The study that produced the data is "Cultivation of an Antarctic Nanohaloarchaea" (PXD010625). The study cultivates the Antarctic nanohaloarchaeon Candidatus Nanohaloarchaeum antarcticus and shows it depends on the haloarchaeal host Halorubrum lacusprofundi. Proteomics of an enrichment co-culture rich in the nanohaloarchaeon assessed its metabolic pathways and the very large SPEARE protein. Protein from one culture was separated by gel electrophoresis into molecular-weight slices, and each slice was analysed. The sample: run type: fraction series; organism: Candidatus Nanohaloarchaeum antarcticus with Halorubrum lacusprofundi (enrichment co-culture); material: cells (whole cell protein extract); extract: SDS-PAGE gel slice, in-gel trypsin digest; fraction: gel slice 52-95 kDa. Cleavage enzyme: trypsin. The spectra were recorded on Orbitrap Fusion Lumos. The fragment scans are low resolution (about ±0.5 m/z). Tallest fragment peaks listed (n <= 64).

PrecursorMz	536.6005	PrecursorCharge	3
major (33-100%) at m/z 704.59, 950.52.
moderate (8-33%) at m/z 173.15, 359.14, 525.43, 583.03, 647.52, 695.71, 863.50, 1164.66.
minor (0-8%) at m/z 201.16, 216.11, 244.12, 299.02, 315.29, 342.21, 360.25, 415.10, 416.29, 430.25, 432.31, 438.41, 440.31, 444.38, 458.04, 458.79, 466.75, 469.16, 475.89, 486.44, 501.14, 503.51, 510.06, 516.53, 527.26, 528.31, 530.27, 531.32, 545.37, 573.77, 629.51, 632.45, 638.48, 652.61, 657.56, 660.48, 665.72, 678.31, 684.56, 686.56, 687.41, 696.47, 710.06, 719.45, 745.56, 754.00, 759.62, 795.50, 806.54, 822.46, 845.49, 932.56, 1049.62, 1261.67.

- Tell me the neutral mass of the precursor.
  The m/z less the proton mass (1.00728), all multiplied by 3, is 1606.780 Da.

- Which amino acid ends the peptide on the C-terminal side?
  Residue: lysine (K).

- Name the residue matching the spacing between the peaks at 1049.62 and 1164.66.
  For a gap of 115.04, the match is aspartate (D), with residue mass 115.03.

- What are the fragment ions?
  y4 = 503.51, y5 = 632.45, y6 = 719.45, y7 = 806.54, y8 = 863.50, y8^2+ = 432.31, y9 = 950.52, y9^2+ = 475.89, y10 = 1049.62, y10^2+ = 525.43, y11 = 1164.66, y11^2+ = 583.03, y12^2+ = 647.52, y13^2+ = 704.59, y14^2+ = 754.00, b2 = 201.16, y9-H2O = 932.56, y12-H2O^2+ = 638.48, a2 = 173.15, y13-H2O^2+ or y13-NH3^2+ = 695.71

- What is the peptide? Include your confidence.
  TVNEDVSGSSESIRK - 99%

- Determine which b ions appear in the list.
  b2.

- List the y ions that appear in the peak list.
  y4, y5, y6, y7, y8, y9, y10, y11, y12, y13 and y14.

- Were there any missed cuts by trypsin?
  1, located after R14.

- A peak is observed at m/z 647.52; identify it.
  The ion y12^2+ gives the peak at m/z 647.52; it corresponds to the last 12 residues (EDVSGSSESIRK), charge 2+.